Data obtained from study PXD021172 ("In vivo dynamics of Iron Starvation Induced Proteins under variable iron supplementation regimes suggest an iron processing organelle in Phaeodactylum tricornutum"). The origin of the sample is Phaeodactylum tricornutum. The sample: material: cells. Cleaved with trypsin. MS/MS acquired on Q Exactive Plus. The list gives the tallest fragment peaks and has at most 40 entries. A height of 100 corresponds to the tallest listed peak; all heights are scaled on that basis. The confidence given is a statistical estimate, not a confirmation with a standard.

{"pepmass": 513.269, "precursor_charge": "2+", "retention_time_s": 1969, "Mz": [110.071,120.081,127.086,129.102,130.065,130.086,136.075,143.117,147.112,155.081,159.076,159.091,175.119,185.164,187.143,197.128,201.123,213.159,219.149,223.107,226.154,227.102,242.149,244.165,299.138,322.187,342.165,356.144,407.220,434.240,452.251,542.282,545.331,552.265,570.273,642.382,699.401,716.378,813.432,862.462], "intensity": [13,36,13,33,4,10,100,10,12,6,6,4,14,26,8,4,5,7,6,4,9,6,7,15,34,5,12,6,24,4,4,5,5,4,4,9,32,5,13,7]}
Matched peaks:
129.102  y1-H2O
130.086  y1-NH3
136.075  Y immonium
147.112  y1
299.138  a2
545.331  y5
642.382  y6
699.401  y7
862.462  y8
Candidate: YYGPPSLTK
Confidence: 99%
Modifications: none
Chemical formula: C49H72N10O14
Calculated mass: 1024.5229 Da
Explained intensity: 46%
Bonds covered: 5 of 8
From protein: Glutathione S-transferase (PHATRDRAFT_15764, B7GA24)
Species: Phaeodactylum tricornutum
Measured neutral mass: 1024.523 Da